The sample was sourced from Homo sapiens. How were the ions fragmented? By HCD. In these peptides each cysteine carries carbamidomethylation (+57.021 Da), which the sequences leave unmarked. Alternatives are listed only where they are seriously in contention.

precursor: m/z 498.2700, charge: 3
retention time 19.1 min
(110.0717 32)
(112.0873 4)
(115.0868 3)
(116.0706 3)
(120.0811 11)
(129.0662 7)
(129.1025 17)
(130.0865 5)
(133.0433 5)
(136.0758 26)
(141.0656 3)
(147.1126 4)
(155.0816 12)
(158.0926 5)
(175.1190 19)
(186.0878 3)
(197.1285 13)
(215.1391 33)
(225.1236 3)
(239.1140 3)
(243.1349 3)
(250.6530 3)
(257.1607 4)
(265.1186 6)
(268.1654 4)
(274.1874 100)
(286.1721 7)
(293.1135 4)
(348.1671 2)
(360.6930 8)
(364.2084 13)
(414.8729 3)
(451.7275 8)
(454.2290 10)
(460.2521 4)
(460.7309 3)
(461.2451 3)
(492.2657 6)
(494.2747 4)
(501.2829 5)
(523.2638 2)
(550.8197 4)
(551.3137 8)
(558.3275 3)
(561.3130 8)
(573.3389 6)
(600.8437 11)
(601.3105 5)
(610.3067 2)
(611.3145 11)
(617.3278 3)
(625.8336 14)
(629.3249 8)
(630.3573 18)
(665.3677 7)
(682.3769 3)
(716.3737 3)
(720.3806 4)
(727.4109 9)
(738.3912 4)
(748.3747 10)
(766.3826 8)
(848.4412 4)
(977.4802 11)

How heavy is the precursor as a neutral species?
From (m/z − 1.00728) × 3 we get 1491.788 Da.

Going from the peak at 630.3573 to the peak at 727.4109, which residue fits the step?
The two peaks differ by 97.0536; this matches proline (P), residue mass 97.0528.

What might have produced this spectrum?
EIETRHPGLADVR
Assignment confidence: 90%

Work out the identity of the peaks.
H immonium = 110.0717 | R-NH3 immonium = 112.0873 | int PG = 155.0816 | y1-NH3 = 158.0926 | y1 = 175.1190 | a2 = 215.1391 | b2-H2O = 225.1236 | b2 = 243.1349 | y2-NH3 = 257.1607 | int PGL = 268.1654 | y2 = 274.1874 | y7^2 = 364.2084 | b8-H2O^2 = 451.7275 | int PGLAD = 454.2290 | y4 = 460.2521 | b8^2 = 460.7309 | prec-H2O^3 = 492.2657 | y10^2 = 561.3130 | y5 = 573.3389 | b11^2 = 610.3067 | b5-H2O = 611.3145 | y11^2 = 625.8336 | b5 = 629.3249 | y6 = 630.3573 | y12^2 = 682.3769 | y7 = 727.4109 | a6 = 738.3912 | b6-H2O = 748.3747 | b6 = 766.3826

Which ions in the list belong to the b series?
b2, b5, b6, b8 and b11.

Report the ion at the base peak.
Peak at m/z 274.1874, assigned y2: the last 2 residues (VR), charge 1+.

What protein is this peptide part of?
Molybdopterin synthase sulfur carrier subunit (MOCS2, O96033), residues 40 to 52.